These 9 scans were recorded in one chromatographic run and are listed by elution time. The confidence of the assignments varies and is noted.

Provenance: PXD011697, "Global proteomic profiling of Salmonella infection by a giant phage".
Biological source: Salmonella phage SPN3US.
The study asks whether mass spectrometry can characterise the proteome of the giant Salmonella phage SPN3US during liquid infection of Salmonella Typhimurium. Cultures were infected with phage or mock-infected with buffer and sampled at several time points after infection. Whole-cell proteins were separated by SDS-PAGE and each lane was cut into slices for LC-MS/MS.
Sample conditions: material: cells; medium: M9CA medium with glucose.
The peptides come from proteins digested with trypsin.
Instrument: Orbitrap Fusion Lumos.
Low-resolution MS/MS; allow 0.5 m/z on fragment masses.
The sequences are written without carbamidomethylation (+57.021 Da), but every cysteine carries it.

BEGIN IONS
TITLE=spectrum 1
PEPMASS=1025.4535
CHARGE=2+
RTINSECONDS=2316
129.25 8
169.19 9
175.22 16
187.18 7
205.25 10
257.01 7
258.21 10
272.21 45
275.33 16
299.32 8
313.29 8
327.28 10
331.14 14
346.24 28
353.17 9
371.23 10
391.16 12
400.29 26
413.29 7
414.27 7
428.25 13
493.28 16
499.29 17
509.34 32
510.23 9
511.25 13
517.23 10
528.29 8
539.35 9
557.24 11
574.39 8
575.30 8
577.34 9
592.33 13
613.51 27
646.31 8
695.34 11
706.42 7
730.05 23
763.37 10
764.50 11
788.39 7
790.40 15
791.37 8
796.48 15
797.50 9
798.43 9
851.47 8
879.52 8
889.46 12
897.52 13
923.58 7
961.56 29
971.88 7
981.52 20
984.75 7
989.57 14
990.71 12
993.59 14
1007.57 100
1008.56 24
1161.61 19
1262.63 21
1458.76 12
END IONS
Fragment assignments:
175.22: y1 +R
272.21: y2 +P
400.29: y3 +K
499.29: y4 +V
613.51: y5 +N
989.57: y8 +TCD
1161.61: y10 +GN(+0.98)
1262.63: y11 +T
1458.76: y13 +PV
730.05: y13^2
923.58: y17^2
205.25: b2 +GM(+15.99)
391.16: b4 +GE
592.33: b6 +SN
788.39: b8 +PV
889.46: b9 +T
187.18: b2-H2O
574.39: b6-H2O
Assignment: GM(+15.99)GESNPVTGN(+0.98)TCDNVKPR
Conf.: medium
Not ruled out: GM(+15.99)GESNPVTGNTCDN(+0.98)VKPR [very low]
Same sequence; the site is what is uncertain.
Measured neutral mass: 2048.892 Da

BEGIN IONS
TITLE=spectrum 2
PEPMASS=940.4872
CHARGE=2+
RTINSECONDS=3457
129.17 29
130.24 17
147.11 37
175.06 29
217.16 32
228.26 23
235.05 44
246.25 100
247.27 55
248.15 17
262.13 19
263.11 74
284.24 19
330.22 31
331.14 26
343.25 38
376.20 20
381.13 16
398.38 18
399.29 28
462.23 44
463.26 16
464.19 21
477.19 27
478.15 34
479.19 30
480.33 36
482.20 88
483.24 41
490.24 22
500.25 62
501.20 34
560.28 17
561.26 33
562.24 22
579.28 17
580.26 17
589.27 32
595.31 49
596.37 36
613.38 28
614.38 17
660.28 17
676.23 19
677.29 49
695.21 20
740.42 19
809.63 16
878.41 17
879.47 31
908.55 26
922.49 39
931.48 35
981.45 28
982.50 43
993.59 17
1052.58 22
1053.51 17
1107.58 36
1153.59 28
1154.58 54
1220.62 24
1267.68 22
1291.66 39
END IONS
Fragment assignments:
147.11: y1 +K
246.25: y2 +V
343.25: y3 +P
480.33: y4 +H
879.47: y8
993.59: y9 +N
1107.58: y10 +N
1220.62: y11 +L
1291.66: y12 +A
809.63: y15^2 +INV
263.11: b2 +N(+0.98)M(+15.99)
376.20: b3 +I
490.24: b4 +N
589.27: b5 +V
660.28: b6 +A
129.17: y1-H2O
228.26: y2-H2O
235.05: a2
561.26: a5
462.23: a4 or y4-H2O
931.48: precursor-H2O^2
Assignment: N(+0.98)M(+15.99)INVALNNGTLQHPVK
Conf.: fairly high
Precursor error: -1.2 ppm; Explained intensity: 37%; Cleavages seen: 12 of 16; Measured neutral mass: 1878.960 Da; Order taken from the database: N1-M2, G10-Q13

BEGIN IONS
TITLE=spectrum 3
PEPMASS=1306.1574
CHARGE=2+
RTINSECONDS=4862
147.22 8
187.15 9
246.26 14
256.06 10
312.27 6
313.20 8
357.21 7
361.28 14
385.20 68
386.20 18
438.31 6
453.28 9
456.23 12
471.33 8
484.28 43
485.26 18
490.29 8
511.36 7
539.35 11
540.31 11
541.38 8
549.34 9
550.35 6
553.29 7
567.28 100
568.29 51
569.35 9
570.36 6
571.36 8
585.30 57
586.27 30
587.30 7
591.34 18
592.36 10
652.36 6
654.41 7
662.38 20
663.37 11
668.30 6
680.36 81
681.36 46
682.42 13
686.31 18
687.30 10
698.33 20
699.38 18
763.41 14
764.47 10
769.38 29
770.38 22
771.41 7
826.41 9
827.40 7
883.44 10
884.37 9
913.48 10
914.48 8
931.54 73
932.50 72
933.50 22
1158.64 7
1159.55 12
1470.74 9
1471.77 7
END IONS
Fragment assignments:
147.22: y1 +K
246.26: y2 +V
361.28: y3 +D
490.29: y4 +E
591.34: y5 +T
662.38: y6 +A
763.41: y7 +T
931.54: y9 +PA
1158.64: y12 +GGL
256.06: b3 +TN(-17.03)G
385.20: b4 +E
484.28: b5 +V
585.30: b6 +T
698.33: b7 +L
769.38: b8 +A
826.41: b9 +G
883.44: b10 +G
913.48: y9-H2O
567.28: b6-H2O
680.36: b7-H2O
357.21: a4
456.23: a5
386.20: b4 iso1
485.26: b5 iso1
663.37: y6 iso1
681.36: b7-H2O iso1
Assignment: TN(-17.03)GEVTLAGGATSPLTGGLPATATEDVK
Conf.: medium
Measured neutral mass: 2610.300 Da

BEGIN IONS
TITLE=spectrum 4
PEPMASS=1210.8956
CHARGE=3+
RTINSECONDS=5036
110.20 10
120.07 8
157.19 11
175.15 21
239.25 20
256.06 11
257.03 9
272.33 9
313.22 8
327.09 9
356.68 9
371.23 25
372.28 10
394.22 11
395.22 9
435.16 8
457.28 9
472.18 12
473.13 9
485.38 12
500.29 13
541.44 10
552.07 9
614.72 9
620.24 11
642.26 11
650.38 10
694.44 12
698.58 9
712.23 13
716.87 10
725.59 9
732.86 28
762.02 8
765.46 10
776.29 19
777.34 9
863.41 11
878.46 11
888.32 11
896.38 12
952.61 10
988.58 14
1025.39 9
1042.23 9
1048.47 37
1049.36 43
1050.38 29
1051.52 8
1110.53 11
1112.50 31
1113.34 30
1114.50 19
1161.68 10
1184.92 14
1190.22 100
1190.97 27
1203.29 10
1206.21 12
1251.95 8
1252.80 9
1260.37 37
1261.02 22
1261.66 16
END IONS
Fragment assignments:
175.15: y1 +R
620.24: y5
1112.50: y9
694.44: y11^2 +CN(+0.98)
256.06: b2 +VR
371.23: b3 +D
500.29: b4 +E
776.29: b6 +FE
732.86: b11^2
1260.37: b21^2
1048.47: b26^3
952.61: b15^2 or y24^3
110.20: Imm-H
120.07: Imm-F
777.34: b6 iso1
Assignment: VRDEFETFFHRPQTLALGVCN(+0.98)GCQM(+15.99)MSNLR
Conf.: very low
Not ruled out: VRDEFETFFHRPQ(+0.98)TLALGVCNGCQM(+15.99)MSNLR [very low]
Same sequence; the site is what is uncertain.
Measured neutral mass: 3629.665 Da

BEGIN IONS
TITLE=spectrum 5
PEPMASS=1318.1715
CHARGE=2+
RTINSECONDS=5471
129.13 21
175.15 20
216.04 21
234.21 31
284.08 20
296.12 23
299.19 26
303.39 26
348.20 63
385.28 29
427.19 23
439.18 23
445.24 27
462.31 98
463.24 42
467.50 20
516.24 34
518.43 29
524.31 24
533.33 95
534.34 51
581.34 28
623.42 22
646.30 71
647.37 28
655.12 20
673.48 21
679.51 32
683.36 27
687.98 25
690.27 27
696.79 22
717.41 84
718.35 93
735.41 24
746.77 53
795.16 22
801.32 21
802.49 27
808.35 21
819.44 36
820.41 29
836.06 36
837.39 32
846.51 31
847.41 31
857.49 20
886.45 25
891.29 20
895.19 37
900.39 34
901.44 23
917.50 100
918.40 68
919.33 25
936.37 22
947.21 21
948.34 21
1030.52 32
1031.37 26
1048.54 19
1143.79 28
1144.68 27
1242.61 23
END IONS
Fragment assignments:
234.21: y2 +SK
348.20: y3 +N
462.31: y4 +N
533.33: y5 +A
646.30: y6 +L
717.41: y7 +A
846.51: y8 +E
917.50: y9 +A
1030.52: y10 +L
1143.79: y11 +L
1242.61: y12 +V
427.19: b4
837.39: b8
936.37: b9 +V
129.13: y1-H2O
445.24: y4-NH3
516.24: y5-NH3
296.12: b3-NH3
524.31: b5-H2O
581.34: b6-H2O
718.35: b7-H2O
819.44: b8-H2O
1048.54: b10-NH3
463.24: y4 iso1
647.37: y6 iso1
918.40: y9 iso1
1031.37: y10 iso1
Assignment: QALNN(+0.98)GHTVEQAEVLLAEALANNSK
Conf.: medium
Measured neutral mass: 2634.328 Da

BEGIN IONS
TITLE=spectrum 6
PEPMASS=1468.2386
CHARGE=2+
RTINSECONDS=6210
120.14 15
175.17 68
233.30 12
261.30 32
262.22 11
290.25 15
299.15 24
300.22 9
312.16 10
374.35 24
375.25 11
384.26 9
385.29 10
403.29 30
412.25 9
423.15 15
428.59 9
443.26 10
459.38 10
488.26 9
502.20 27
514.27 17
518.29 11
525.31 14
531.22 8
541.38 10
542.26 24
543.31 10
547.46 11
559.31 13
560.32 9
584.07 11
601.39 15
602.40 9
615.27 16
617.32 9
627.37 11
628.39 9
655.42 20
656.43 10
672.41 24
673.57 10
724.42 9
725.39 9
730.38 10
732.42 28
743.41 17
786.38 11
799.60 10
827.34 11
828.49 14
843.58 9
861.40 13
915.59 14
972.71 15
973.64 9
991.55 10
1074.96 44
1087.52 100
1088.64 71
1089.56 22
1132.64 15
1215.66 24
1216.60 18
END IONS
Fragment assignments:
175.17: y1 +R
290.25: y2 +D
403.29: y3 +L
502.20: y4 +V
601.39: y5 +V
732.42: y6 +M
861.40: y7 +E
1087.52: y9 +PE
1215.66: y10 +K
972.71: y17^2
1074.96: y19^2 +GF
261.30: b2 +FL
374.35: b3 +L
559.31: b5 +AN
672.41: b6 +L
991.55: b9 +N(+0.98)GF
385.29: y3-H2O
541.38: b5-H2O
542.26: b5-NH3
655.42: b6-NH3
915.59: y16^2 or b17-H2O^2
543.31: b5-NH3 iso1
656.43: b6-NH3 iso1
673.57: b6 iso1
1088.64: y9 iso1
1216.60: y10 iso1
Assignment: FLLANLN(+0.98)GFNPATDMVKPEEMVVLDR as its M+1 isotope
Conf.: low
Not ruled out: FLLAN(+0.98)LNGFNPATDMVKPEEMVVLDR as its M+1 isotope [very low]
Measured neutral mass: 2934.463 Da (M+1 peak)

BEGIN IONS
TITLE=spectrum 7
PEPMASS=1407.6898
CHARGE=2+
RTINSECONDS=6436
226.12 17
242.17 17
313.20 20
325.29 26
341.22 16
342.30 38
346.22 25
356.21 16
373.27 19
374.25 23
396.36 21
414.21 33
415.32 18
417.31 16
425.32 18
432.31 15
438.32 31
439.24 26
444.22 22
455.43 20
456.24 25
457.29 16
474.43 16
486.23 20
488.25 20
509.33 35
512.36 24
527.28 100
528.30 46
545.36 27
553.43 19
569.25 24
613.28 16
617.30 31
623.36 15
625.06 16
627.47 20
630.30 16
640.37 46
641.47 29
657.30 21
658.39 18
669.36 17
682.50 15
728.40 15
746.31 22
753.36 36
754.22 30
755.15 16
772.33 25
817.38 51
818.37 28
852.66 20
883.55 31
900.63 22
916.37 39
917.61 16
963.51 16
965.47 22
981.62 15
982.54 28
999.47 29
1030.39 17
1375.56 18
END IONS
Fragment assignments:
341.22: y3 +GHK
488.25: y4 +M(+15.99)
617.30: y5 +E
746.31: y6 +E
817.38: y7 +A
916.37: y8 +V
242.17: b3 +LGA
373.27: b4 +M
444.22: b5 +A
545.36: b6 +T
658.39: b7 +I
772.33: b8 +N
999.47: b10 +QV
527.28: b6-H2O
640.37: b7-H2O
982.54: b10-NH3
630.30: a7
528.30: b6-H2O iso1
818.37: y7 iso1
Assignment: LGAMATINQVIDQETAQLVAEEM(+15.99)GHK as its M+1 isotope
Conf.: medium
Not ruled out: LGAMATINQVIDQ(+0.98)ETAQLVAEEM(+15.99)GHK [very low]; LGAMATINQVIDQETAQ(+0.98)LVAEEM(+15.99)GHK [very low]
The 1 Da shift has two readings: isotope or deamidation.
Measured neutral mass: 2813.365 Da (M+1 peak)

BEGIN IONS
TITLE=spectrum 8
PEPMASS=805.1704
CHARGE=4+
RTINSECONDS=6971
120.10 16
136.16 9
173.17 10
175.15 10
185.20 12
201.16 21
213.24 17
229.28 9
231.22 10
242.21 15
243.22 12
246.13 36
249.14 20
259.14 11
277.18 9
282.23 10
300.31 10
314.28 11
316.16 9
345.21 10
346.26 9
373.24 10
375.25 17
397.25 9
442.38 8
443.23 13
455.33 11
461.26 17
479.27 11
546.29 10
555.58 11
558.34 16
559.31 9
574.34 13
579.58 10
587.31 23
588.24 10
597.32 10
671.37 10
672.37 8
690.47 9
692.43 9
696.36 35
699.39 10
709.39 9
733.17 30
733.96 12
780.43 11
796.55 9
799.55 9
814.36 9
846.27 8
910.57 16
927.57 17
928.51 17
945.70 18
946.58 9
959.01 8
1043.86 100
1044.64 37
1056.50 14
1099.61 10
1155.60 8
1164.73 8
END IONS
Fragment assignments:
175.15: y1 +R
375.25: y3 +AE
587.31: y5 +PN(+0.98)
814.36: y7 +QV
927.57: y8 +L
846.27: y15^2
945.70: y18^2 +AGA
1043.86: y20^2 +PV
696.36: y20^3
277.18: b2 +EF
479.27: b4 +SD
1056.50: y9-H2O
259.14: b2-H2O
461.26: b4-H2O
574.34: b5-H2O
249.14: a2
120.10: Imm-F
588.24: y5 iso1
Assignment: EFSDIVSLLQPVAGAHSAIAHFLQVPN(+0.98)AER
Conf.: fairly high
Precursor error: -1.3 ppm; Explained intensity: 39%; Cleavages seen: 10 of 29; Measured neutral mass: 3216.652 Da; Order taken from the database: E1-F2, S3-D4, I5-Q10, P11-V12, A13-A15, H16-F22, Q24-V25, P26-N27, A28-E29

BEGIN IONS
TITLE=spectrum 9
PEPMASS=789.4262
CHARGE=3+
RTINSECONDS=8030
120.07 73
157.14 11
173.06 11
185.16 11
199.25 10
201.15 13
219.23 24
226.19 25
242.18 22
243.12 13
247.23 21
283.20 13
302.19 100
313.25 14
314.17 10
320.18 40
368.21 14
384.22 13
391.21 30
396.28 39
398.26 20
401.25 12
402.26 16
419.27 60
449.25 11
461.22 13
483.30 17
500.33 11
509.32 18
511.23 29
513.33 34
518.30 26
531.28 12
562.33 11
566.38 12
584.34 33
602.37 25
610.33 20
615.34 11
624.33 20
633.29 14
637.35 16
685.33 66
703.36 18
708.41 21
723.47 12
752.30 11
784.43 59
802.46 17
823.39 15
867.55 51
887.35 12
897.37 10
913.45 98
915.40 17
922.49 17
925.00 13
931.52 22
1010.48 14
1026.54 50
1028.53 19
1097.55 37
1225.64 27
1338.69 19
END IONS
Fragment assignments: nothing assigned
Assignment: not identified
Measured neutral mass: 2365.257 Da